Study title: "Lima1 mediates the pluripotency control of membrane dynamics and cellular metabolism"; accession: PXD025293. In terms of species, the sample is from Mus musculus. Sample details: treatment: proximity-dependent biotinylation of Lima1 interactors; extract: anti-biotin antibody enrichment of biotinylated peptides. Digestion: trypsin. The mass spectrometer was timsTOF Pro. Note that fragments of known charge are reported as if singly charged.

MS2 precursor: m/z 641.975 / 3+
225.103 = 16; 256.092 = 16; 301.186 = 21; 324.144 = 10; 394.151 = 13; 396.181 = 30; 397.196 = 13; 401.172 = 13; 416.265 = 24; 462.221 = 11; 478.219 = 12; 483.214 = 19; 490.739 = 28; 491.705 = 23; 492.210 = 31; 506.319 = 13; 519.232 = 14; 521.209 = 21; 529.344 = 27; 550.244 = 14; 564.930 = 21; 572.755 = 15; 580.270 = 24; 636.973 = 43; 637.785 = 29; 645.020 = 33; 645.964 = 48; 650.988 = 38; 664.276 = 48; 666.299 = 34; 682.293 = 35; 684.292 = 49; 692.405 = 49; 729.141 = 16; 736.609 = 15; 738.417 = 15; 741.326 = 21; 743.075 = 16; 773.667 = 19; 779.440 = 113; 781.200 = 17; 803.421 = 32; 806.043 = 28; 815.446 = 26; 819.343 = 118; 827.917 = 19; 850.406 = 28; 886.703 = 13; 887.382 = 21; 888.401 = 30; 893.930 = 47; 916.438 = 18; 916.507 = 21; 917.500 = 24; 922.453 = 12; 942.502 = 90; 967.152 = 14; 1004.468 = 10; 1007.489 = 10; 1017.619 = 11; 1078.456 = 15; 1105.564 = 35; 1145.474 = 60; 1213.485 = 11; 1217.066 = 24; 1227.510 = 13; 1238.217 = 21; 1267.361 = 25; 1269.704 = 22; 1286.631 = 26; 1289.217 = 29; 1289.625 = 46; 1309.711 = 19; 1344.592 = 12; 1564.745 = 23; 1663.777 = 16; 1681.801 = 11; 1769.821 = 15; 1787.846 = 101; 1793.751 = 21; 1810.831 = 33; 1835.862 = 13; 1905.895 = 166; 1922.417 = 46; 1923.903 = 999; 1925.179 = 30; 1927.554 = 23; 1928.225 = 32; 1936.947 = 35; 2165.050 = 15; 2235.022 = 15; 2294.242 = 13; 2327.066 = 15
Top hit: HSGQASGGHYYSYIIQR, 0.99
Calculated mass: 1922.9024 Da | Intensity explained: 48% | Protein: Ubiquitin carboxyl-terminal hydrolase 9X (Usp9x, P70398)
Marked peaks: 401.172 b9-H2O(2+) | 416.265 y3 | 491.705 b10(2+) | 529.344 y4 | 550.244 b6-H2O | 664.276 b8-H2O | 682.293 b8 | 692.405 y5 | 779.440 y6 | 819.343 b9 | 850.406 y15(2+) | 893.930 y16(2+) | 942.502 y7 | 1105.564 y8 | 1145.474 b11 | 1681.801 y15-H2O | 1769.821 y16-NH3 | 1923.903 prec